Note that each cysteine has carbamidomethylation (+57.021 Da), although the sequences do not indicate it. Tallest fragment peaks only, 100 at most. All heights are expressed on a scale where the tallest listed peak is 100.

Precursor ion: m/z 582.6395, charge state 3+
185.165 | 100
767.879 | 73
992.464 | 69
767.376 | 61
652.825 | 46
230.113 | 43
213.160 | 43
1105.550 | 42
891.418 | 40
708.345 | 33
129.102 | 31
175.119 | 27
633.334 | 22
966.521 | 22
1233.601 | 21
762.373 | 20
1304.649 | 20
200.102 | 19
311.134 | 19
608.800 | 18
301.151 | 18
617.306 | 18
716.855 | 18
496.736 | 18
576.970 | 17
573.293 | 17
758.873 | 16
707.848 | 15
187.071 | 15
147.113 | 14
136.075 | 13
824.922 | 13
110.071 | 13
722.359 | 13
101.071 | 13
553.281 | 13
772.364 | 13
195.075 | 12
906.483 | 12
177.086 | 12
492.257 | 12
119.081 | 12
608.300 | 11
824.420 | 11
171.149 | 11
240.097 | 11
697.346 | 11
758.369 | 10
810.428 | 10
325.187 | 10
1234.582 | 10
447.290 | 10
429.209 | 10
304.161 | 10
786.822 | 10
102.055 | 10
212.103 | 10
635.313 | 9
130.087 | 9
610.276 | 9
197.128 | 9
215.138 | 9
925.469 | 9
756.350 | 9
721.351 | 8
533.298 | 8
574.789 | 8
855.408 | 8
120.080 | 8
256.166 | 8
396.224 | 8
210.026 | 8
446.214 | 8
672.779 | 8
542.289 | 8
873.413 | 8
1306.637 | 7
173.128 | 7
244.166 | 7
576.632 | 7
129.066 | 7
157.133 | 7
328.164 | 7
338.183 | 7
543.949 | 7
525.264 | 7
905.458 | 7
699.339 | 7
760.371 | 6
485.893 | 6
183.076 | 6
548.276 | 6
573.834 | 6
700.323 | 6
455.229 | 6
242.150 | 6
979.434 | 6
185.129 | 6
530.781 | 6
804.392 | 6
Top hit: VLTQAQLTEESNKER (prob. 99%)
Modifications: none; Monoisotopic mass: 1744.8955 Da; Cleavages seen: 11 of 14; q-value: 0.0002; Stretches of unproven order: V1-L2, S11-K13
Assigned peaks:
  175.119 y1 +R
  304.161 y2 +E
  633.334 y5 +SNK
  762.373 y6 +E
  891.418 y7 +E
  446.214 y7^2+
  992.464 y8 +T
  496.736 y8^2+
  1105.550 y9 +L
  553.281 y9^2+
  1233.601 y10 +Q
  617.306 y10^2+
  1304.649 y11 +A
  652.825 y11^2+
  716.855 y12^2+ +Q
  767.376 y13^2+ +T
  213.160 b2 +VL
  873.413 y7-H2O
  608.300 y10-H2O^2+
  608.800 y10-NH3^2+
  707.848 y12-H2O^2+
  708.345 y12-NH3^2+
  758.369 y13-H2O^2+
  758.873 y13-NH3^2+
  966.521 b9-H2O
  185.165 a2
  576.632 parent-H2O^3+
  576.970 parent-NH3^3+
  197.128 internal LT-H2O
  200.102 internal QA
  212.103 internal TQ-H2O
  215.138 internal LT
  230.113 internal TQ
  242.150 internal QL
  301.151 internal TQA
  328.164 internal QAQ
  429.209 internal TQAQ
  101.071 Imm-Q
  102.055 Imm-E
  767.879 y13^2+ isotope

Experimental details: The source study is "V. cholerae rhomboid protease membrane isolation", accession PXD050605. The sample is from Vibrio cholerae O1 biovar El Tor str. N16961. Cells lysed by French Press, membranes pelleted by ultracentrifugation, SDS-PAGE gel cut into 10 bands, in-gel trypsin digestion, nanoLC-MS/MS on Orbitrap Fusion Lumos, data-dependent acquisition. Recorded for this sample: strain: N16961; material: membrane fraction; fraction: gel band 10. The protease here was trypsin. MS/MS acquired on Orbitrap Fusion Lumos.